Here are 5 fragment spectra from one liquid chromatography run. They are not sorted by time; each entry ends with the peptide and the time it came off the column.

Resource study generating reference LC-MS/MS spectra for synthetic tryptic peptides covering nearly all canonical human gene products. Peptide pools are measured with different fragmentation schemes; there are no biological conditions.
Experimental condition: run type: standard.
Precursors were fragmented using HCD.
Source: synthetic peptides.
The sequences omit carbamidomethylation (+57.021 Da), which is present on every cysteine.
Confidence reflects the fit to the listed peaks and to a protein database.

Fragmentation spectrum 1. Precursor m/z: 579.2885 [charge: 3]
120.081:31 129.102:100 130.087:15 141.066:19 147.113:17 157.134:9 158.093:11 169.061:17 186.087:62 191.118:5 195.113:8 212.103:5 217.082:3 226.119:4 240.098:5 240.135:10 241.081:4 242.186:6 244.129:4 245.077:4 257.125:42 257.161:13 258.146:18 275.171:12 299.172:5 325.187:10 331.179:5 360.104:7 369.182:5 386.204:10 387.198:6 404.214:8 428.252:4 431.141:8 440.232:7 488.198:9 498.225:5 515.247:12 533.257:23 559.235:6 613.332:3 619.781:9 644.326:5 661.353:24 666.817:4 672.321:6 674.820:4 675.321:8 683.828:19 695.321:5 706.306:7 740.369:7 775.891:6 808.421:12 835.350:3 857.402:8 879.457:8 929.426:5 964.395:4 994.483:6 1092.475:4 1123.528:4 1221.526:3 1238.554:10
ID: ANALKDEDAFKEEQK, 99%
Fragment assignments:
147.113 → y1
275.171 → y2
404.214 → y3
533.257 → y4
661.353 → y5
331.179 → y5²⁺
808.421 → y6
879.457 → y7
440.232 → y7²⁺
994.483 → y8
1123.528 → y9
1238.554 → y10
619.781 → y10²⁺
683.828 → y11²⁺
740.369 → y12²⁺
775.891 → y13²⁺
186.087 → b2
257.125 → b3
613.332 → b6
857.402 → b8
129.102 → y1-H2O
130.087 → y1-NH3
257.161 → y2-H2O
258.146 → y2-NH3
386.204 → y3-H2O
515.247 → y4-H2O
644.326 → y5-NH3
1221.526 → y10-NH3
674.820 → y11-H2O²⁺
675.321 → y11-NH3²⁺
169.061 → b2-NH3
240.098 → b3-NH3
158.093 → a2
217.082 → int(DE-CO)
242.186 → int(LK)
244.129 → int(KD)
245.077 → int(DE)
299.172 → int(NAL)
360.104 → int(DED)
428.252 → int(ALKD)
431.141 → int(DEDA)
488.198 → int(KDED)
120.081 → imm. F
tR = 21.0 min

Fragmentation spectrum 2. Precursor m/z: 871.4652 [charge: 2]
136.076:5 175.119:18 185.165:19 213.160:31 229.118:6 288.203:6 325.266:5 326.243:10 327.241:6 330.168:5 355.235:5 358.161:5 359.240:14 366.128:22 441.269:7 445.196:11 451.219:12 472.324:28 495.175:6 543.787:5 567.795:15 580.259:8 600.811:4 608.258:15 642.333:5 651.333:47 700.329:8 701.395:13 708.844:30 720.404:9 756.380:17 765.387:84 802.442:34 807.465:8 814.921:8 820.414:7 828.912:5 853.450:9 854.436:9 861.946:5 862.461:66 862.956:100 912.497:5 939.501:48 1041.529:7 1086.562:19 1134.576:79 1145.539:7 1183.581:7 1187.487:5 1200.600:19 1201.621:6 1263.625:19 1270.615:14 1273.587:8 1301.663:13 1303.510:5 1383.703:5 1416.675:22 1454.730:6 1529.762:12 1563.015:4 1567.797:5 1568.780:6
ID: LVIDTNFHTNDIAIR, 99%
Fragment assignments:
175.119 → y1
288.203 → y2
359.240 → y3
472.324 → y4
701.395 → y6
802.442 → y7
939.501 → y8
1086.562 → y9
543.787 → y9²⁺
1200.600 → y10
600.811 → y10²⁺
1301.663 → y11
651.333 → y11²⁺
1416.675 → y12
708.844 → y12²⁺
1529.762 → y13
765.387 → y13²⁺
814.921 → y14²⁺
213.160 → b2
326.243 → b3
441.269 → b4
1041.529 → b9
1270.615 → b11
1383.703 → b12
1454.730 → b13
1567.797 → b14
1183.581 → y10-NH3
642.333 → y11-H2O²⁺
700.329 → y12-NH3²⁺
756.380 → y13-H2O²⁺
185.165 → a2
862.461 → precursor-H2O²⁺
862.956 → precursor-NH3²⁺
229.118 → int(ID)
330.168 → int(IDT)
tR = 39.9 min

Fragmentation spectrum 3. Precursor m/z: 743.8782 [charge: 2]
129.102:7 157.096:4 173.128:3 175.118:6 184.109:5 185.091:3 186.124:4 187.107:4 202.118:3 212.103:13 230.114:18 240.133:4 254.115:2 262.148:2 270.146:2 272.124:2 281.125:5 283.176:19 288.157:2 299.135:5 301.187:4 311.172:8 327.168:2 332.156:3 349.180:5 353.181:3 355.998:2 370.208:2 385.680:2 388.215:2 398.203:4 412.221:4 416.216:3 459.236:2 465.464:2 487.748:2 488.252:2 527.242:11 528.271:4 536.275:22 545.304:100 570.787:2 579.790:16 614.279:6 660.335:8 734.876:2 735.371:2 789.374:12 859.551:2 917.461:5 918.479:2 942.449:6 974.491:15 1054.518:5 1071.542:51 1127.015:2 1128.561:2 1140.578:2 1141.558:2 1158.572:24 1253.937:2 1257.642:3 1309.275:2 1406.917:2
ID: AGTVSPGKEDPVSSR, 99%
Fragment assignments:
175.118 → y1
262.148 → y2
349.180 → y3
545.304 → y5
660.335 → y6
789.374 → y7
917.461 → y8
459.236 → y8²⁺
974.491 → y9
487.748 → y9²⁺
1071.542 → y10
536.275 → y10²⁺
1158.572 → y11
579.790 → y11²⁺
1257.642 → y12
230.114 → b3
416.216 → b5
942.449 → b10
332.156 → y3-NH3
528.271 → y5-NH3
1054.518 → y10-NH3
1140.578 → y11-H2O
1141.558 → y11-NH3
570.787 → y11-H2O²⁺
212.103 → b3-H2O
311.172 → b4-H2O
398.203 → b5-H2O
202.118 → a3
734.876 → precursor-H2O²⁺
735.371 → precursor-NH3²⁺
157.096 → int(SP-CO)
185.091 → int(SP)
186.124 → int(GK)
187.107 → int(VS)
270.146 → int(TVS-H2O)
283.176 → int(PGK)
288.157 → int(TVS)
370.208 → int(SPGK)
412.221 → int(PGKE)
527.242 → int(PGKED)
488.252 → y9²⁺ 13C
tR = 17.3 min

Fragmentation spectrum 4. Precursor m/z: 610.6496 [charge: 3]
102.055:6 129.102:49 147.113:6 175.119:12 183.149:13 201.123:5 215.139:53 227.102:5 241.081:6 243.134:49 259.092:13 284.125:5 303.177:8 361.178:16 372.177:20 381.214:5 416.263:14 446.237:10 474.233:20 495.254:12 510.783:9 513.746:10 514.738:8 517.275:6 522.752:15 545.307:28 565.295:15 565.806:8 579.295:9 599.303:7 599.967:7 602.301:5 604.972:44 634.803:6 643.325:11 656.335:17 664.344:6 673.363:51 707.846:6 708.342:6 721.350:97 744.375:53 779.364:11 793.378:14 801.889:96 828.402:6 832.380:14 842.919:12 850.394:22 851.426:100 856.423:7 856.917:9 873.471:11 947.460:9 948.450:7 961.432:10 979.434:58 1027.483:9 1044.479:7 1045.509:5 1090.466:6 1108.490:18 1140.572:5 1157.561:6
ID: KVDAREEESIQEIQR, 99%
Fragment assignments:
175.119 → y1
303.177 → y2
416.263 → y3
545.307 → y4
673.363 → y5
873.471 → y7
744.375 → y12²⁺
801.889 → y13²⁺
851.426 → y14²⁺
1044.479 → b9
522.752 → b9²⁺
1157.561 → b10
579.295 → b10²⁺
643.325 → b11²⁺
707.846 → b12²⁺
828.402 → b14²⁺
656.335 → y5-NH3
793.378 → y13-NH3²⁺
842.919 → y14-NH3²⁺
1027.483 → b9-NH3
513.746 → b9-H2O²⁺
1140.572 → b10-NH3
634.803 → b11-NH3²⁺
604.972 → precursor-NH3³⁺
201.123 → int(SI)
215.139 → int(EI-CO)
241.081 → int(EE-H2O)
243.134 → int(EI)
259.092 → int(EE)
102.055 → imm. E
708.342 → b12²⁺ 13C
tR = 23.9 min

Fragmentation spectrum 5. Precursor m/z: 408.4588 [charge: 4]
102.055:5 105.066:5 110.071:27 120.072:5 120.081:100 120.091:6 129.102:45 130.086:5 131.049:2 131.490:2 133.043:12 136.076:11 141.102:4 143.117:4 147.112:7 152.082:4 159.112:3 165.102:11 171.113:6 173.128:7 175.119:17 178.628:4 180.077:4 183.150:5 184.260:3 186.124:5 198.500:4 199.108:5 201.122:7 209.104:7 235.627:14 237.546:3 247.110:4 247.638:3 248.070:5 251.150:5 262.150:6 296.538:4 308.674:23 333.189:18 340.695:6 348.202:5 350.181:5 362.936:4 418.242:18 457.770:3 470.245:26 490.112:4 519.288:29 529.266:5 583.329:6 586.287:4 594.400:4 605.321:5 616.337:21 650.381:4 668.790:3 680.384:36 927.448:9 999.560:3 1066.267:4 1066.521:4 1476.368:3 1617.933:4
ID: FQGKGSVSCPLHASR, 99%
Fragment assignments:
175.119 → y1
262.150 → y2
333.189 → y3
470.245 → y4
235.627 → y4²⁺
583.329 → y5
680.384 → y6
340.695 → y6²⁺
927.448 → y8
186.124 → int(GK)
209.104 → int(HA)
248.070 → int(SC)
251.150 → int(LH)
348.202 → int(PLH)
110.071 → imm. H
120.081 → imm. F
133.043 → imm. C(cam)
tR = 18.2 min